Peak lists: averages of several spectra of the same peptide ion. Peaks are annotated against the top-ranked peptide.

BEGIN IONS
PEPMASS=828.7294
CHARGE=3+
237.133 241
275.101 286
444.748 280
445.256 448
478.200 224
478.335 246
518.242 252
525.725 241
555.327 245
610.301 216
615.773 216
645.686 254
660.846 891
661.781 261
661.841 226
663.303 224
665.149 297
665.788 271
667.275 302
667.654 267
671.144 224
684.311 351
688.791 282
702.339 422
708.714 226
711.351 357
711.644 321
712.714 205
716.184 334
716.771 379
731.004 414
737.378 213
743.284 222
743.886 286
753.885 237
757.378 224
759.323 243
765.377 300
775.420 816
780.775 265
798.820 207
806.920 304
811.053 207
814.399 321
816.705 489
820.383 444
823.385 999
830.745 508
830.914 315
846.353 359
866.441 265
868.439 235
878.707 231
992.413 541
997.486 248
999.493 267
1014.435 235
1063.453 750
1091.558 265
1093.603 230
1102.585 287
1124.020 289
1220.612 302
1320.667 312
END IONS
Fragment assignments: 775.420 = y6; 444.748 = y7²⁺; 610.301 = y10²⁺; 1320.667 = y11; 711.351 = y12²⁺; 992.413 = b9; 1063.453 = b10; 798.820 = b15²⁺; 702.339 = y12-H2O²⁺; 688.791 = b13-H2O²⁺; 846.353 = b16-H2O²⁺
ID: KGDFVDENSATTESDIEETLKR
Match confidence: probable, 90%
Formula: C103H166N28O43; Monoisotopic mass: 2483.1664 Da; Explained intensity: 22%; Residues whose order the peaks leave open: K1-S9, E13-D15, E17-R22

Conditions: Sampled organism(s): Zea mays. Fragmentation = CID.